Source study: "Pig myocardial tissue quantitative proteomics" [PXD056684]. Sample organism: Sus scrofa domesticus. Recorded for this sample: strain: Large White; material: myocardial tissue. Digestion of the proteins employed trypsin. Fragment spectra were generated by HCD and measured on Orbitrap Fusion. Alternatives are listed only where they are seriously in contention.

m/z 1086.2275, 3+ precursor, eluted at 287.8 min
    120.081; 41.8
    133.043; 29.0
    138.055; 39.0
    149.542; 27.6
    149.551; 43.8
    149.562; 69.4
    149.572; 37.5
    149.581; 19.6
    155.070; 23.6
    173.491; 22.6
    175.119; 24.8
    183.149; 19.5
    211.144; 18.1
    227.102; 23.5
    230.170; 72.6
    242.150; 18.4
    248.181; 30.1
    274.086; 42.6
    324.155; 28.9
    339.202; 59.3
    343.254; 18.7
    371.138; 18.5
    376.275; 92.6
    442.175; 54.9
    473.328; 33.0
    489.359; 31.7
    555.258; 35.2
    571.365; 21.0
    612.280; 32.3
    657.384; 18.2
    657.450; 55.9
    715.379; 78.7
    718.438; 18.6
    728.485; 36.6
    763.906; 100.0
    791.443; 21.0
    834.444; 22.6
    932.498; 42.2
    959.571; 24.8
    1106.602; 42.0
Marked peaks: y1 376.275, y5 791.443, y8 1106.602, y11^2 715.379, y12^2 763.906, b2 274.086, b3 371.138, b4 442.175, b5 555.258, b6 612.280, int. ALG 242.150, int. PEP 324.155, int. LQP 339.202, immonium F 120.081, immonium C(cam) 133.043, intact tag 230.170
Proposed sequence: (ac)-AC(cam)PALGLEALQPLQPEPPPEPAFSEAQK(tmt)
Estimated confidence: 0.90
Alternative assignments: -
Precursor mass error: -2.5 ppm | Observed mass: 3255.661 Da | Stretches of unproven order: A1-C2, L7-E16, P18-E20, P21-F23, S24-Q27